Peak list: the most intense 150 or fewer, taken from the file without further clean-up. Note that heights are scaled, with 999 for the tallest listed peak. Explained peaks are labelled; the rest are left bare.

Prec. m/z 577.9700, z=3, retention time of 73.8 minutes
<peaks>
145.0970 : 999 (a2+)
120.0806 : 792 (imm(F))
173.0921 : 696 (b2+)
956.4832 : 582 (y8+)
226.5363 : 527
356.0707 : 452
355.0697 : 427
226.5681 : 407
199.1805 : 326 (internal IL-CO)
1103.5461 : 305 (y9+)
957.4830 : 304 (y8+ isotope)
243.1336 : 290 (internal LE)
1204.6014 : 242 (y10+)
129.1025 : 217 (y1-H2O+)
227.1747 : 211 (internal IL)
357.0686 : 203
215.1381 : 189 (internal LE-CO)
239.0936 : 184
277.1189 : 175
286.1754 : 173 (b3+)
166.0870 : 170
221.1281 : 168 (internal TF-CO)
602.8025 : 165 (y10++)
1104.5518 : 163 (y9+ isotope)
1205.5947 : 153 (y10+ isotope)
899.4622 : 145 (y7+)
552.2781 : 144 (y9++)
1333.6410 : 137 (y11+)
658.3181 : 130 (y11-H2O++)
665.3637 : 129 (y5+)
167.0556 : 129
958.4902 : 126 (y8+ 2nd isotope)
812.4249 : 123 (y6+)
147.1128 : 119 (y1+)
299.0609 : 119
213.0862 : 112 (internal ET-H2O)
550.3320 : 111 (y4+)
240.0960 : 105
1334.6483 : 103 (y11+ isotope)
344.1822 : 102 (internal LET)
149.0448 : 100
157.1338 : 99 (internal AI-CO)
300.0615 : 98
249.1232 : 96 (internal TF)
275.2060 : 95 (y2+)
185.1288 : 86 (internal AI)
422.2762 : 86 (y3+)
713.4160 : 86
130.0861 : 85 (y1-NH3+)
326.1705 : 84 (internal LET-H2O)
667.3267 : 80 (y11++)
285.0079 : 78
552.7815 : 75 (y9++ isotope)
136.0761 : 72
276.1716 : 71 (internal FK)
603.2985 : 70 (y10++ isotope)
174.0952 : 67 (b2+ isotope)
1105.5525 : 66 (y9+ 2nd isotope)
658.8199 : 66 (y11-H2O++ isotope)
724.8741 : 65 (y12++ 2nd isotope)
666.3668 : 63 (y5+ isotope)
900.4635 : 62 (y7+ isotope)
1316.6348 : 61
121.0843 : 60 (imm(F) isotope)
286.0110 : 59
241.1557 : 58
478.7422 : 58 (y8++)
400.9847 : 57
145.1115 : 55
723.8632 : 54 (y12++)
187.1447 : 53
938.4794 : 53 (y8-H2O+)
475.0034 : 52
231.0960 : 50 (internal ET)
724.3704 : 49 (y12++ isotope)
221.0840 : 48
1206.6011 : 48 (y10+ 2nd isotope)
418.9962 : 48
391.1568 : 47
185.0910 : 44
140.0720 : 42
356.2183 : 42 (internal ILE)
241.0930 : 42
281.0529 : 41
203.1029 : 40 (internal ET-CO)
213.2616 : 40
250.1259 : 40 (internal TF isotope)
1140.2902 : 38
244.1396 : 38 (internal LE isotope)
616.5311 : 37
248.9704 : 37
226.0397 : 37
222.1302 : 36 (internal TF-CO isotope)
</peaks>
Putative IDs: {"TAILETFGSFDQFKK": "99%"}
Modified residues: none | Explained intensity: 69% | Bonds covered: 13 of 14

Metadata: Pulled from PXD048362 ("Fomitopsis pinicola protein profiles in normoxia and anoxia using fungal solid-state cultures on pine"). The analysed material came from Fomitopsis pinicola. The protease used was trypsin. MS used: Orbitrap Exploris 480.